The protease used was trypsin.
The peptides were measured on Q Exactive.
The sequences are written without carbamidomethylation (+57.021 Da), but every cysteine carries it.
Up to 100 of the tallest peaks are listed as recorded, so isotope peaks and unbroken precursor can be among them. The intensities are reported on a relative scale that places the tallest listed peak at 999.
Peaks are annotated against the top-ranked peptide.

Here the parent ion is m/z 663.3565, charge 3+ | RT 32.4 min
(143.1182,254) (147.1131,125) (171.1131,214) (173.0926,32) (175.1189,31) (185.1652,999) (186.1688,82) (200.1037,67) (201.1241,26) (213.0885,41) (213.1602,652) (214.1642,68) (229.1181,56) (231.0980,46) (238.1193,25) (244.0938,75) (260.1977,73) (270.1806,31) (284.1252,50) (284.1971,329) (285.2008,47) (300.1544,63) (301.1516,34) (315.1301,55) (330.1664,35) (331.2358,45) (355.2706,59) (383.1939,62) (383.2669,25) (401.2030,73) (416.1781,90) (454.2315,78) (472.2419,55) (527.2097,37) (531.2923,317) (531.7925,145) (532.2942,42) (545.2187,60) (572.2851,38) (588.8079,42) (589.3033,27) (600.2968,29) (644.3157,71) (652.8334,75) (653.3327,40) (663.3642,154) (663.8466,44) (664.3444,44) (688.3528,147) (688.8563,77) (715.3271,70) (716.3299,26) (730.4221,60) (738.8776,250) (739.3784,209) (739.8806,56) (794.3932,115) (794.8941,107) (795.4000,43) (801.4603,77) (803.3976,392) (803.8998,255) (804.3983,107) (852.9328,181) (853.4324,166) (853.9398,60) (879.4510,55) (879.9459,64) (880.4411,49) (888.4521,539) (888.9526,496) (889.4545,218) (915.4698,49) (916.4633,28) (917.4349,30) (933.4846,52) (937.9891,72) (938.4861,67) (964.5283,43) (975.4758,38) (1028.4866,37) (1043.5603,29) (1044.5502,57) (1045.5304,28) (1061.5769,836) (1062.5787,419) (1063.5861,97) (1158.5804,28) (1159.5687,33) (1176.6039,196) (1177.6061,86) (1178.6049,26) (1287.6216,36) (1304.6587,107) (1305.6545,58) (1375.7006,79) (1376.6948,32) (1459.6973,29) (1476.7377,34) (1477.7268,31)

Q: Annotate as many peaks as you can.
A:
147.1131 y1
260.1977 y2
331.2358 y3
730.4221 y6
801.4603 y7
964.5283 y8
1061.5769 y9
531.2923 y9²⁺
1176.6039 y10
588.8079 y10²⁺
1304.6587 y11
652.8334 y11²⁺
1375.7006 y12
688.3528 y12²⁺
1476.7377 y13
738.8776 y13²⁺
803.3976 y14²⁺
852.9328 y15²⁺
888.4521 y16²⁺
937.9891 y17²⁺
213.1602 b2
284.1971 b3
383.2669 b4
1043.5603 y9-H2O
1044.5502 y9-NH3
1159.5687 y10-NH3
644.3157 y11-NH3²⁺
794.3932 y14-H2O²⁺
879.4510 y16-H2O²⁺
185.1652 a2
355.2706 a4
143.1182 int VA-CO
171.1131 int VA
173.0926 int TA
200.1037 int AQ
201.1241 int VE-CO
213.0885 int DP
229.1181 int VE
231.0980 int ET
244.0938 int QD
270.1806 int VAV
300.1544 int AVE
301.1516 int TAQ
315.1301 int AQD
330.1664 int VET
401.2030 int AVET
416.1781 int TAQD
186.1688 a2 isotope
214.1642 b2 isotope
285.2008 b3 isotope
531.7925 y9²⁺ isotope
532.2942 y9²⁺ 2nd isotope
653.3327 y11²⁺ isotope
688.8563 y12²⁺ isotope
739.3784 y13²⁺ isotope
739.8806 y13²⁺ 2nd isotope
794.8941 y14-H2O²⁺ isotope
795.4000 y14-H2O²⁺ 2nd isotope
803.8998 y14²⁺ isotope
804.3983 y14²⁺ 2nd isotope
853.4324 y15²⁺ isotope
853.9398 y15²⁺ 2nd isotope
879.9459 y16-H2O²⁺ isotope
880.4411 y16-H2O²⁺ 2nd isotope
888.9526 y16²⁺ isotope
889.4545 y16²⁺ 2nd isotope
938.4861 y17²⁺ isotope
1062.5787 y9 isotope
1063.5861 y9 2nd isotope
1177.6061 y10 isotope
1178.6049 y10 2nd isotope
1305.6545 y11 isotope
1376.6948 y12 isotope

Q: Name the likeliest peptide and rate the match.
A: IVAVETAQDPYANREALK
P(correct): 0.99
Also possible: none

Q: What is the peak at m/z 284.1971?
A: The peak at m/z 284.1971 is b3: the first 3 residues (IVA), charge 1+.

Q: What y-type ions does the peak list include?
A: y1, y2, y3, y6, y7, y8, y9, y10, y11, y12, y13, y14, y15, y16 and y17.